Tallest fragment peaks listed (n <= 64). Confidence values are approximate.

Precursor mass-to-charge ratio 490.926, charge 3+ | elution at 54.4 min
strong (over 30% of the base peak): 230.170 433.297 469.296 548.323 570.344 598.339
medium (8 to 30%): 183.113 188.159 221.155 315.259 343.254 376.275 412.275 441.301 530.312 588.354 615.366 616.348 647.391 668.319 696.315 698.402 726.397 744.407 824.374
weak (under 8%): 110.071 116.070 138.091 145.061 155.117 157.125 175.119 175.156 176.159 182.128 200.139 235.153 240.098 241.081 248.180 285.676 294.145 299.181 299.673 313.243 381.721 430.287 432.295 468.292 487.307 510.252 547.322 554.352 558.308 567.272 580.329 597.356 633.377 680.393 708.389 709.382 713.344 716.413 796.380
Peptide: (tmt)-LS(ph)GEQVDGK(tmt)
Chance of being right: 0.99
Mods: a TMT 6/10/11-plex tag on the N-terminus, phosphorylation on S2 and a TMT 6/10/11-plex tag on K9 | Explained intensity: 65% | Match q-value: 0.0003 | Protein: Frizzled-6 (FZD6, O60353) | Protein's organism: Homo sapiens | Neutral mass: 1469.756 Da | Stretches of unproven order: none
Peak annotations: 230.170 whole tag; 315.259 a1; 343.254 b1; 376.275 y1; 412.275 b2-98; 433.297 y2; 469.296 b3-98; 510.252 b2; 530.312 y3-18; 548.323 y3; 567.272 b3; 598.339 b4-98; 647.391 y4; 668.319 a4; 696.315 b4; 726.397 b5-98; 796.380 a5; 824.374 b5

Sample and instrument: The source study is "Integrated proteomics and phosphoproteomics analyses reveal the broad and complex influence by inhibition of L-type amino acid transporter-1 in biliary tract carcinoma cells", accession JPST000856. The sample under study is from Homo sapiens. Sample conditions: strain: KKU-100; material: biliary tract cancer cells; extract: IMAC phosphopeptide enrichment. The protease used was trypsin. Instrument: Q Exactive.